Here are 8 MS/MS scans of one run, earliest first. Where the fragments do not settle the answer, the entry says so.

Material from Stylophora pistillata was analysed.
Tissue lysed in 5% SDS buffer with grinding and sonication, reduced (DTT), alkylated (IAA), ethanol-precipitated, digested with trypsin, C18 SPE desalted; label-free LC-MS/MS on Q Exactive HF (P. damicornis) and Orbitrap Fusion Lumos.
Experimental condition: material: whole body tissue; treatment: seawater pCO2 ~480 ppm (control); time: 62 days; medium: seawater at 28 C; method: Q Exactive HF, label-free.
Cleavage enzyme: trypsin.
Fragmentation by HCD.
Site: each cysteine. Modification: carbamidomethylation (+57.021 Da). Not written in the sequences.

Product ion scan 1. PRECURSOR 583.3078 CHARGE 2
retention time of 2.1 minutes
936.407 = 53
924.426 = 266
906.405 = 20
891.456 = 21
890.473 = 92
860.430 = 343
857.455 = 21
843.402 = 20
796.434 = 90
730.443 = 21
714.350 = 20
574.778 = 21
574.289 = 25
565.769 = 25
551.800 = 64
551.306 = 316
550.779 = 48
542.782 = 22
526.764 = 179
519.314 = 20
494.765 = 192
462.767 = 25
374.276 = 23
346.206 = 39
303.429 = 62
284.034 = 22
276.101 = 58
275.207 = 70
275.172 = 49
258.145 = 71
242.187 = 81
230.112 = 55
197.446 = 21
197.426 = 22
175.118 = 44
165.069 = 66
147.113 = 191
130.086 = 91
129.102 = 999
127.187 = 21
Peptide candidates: none found
Measured neutral mass: 1164.601 Da

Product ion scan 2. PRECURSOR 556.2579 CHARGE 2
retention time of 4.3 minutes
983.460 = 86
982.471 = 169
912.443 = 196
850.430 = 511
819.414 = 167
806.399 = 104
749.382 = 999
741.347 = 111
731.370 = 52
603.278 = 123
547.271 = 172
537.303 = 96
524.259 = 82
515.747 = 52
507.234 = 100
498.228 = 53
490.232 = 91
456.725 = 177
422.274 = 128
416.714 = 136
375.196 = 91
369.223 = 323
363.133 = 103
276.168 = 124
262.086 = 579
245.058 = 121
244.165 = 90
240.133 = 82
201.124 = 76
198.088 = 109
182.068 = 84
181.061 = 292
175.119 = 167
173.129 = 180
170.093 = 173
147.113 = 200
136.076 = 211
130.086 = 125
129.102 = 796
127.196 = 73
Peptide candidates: no confident match
Measured neutral mass: 1110.501 Da

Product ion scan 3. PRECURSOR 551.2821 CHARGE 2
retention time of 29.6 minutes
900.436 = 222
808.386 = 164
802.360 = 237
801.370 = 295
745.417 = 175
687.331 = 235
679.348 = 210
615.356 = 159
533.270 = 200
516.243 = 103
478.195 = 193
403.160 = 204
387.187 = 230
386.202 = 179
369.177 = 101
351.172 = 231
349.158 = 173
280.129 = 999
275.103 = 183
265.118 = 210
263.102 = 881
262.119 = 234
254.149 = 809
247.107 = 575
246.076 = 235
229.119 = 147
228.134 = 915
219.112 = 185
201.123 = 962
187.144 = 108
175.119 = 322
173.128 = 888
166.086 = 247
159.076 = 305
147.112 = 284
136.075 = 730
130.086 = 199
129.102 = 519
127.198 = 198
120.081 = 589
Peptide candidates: no confident match
Measured neutral mass: 1100.550 Da

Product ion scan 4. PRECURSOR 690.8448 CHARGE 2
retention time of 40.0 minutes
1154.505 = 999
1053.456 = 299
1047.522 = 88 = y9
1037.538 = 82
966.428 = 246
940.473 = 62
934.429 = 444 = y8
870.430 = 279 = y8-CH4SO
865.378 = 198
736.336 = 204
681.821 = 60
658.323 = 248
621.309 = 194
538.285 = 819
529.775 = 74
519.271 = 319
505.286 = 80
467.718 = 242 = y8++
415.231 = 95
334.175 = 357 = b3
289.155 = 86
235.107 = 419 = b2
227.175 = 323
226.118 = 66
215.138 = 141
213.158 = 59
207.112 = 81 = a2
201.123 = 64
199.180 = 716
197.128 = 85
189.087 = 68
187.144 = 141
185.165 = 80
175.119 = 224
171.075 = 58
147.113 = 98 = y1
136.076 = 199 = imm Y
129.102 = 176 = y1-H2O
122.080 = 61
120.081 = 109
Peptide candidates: {"YAVLPM[Oxidation]AQSQEK": "favoured"}
Measured neutral mass: 1379.675 Da

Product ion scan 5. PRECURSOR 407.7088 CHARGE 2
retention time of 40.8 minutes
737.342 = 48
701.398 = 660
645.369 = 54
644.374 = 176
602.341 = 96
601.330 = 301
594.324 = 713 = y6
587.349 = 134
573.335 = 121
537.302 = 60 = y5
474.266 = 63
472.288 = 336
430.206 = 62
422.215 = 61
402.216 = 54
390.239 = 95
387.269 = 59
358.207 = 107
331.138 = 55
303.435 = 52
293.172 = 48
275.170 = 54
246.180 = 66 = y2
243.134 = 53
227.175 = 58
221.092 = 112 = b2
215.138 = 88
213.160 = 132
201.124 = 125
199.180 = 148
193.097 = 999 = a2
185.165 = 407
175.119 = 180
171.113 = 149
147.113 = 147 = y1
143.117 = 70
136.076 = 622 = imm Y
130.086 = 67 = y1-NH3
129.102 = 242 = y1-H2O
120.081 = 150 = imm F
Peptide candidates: {"GYGFGSVK": "probable"}
Mods: none | Molecular formula: C38H55N9O11 | Calculated mass: 813.4021 Da | Share of listed intensity explained: 44% | Measured neutral mass: 813.403 Da

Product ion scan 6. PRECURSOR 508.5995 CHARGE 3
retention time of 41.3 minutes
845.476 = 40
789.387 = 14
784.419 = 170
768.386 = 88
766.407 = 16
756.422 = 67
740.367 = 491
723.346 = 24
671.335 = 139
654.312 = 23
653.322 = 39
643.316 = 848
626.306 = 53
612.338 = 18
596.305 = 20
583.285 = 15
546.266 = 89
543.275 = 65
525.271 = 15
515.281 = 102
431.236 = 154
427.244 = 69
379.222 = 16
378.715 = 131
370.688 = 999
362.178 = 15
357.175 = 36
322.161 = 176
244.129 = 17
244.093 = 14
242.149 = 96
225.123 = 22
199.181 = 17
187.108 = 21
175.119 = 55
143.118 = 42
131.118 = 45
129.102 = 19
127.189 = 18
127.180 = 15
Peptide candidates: unassigned
Measured neutral mass: 1522.777 Da

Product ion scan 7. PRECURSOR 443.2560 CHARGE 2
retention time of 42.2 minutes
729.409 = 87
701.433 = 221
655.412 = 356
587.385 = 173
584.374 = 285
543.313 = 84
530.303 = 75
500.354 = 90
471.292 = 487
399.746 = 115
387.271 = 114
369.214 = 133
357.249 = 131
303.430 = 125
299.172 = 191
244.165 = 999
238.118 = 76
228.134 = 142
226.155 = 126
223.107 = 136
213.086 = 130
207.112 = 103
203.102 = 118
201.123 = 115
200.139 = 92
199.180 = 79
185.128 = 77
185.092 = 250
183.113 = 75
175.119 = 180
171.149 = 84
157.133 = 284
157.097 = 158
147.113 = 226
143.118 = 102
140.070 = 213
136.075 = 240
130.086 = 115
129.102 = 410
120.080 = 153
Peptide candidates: no peptide assigned
Measured neutral mass: 884.497 Da

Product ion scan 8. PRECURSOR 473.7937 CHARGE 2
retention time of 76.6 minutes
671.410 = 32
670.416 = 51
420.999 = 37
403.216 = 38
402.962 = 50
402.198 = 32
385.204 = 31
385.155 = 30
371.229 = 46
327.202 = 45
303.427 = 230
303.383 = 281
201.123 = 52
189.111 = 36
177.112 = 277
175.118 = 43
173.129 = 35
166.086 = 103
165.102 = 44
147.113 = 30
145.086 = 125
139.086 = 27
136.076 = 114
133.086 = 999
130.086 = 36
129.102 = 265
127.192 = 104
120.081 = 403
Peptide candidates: no reliable match
Measured neutral mass: 945.573 Da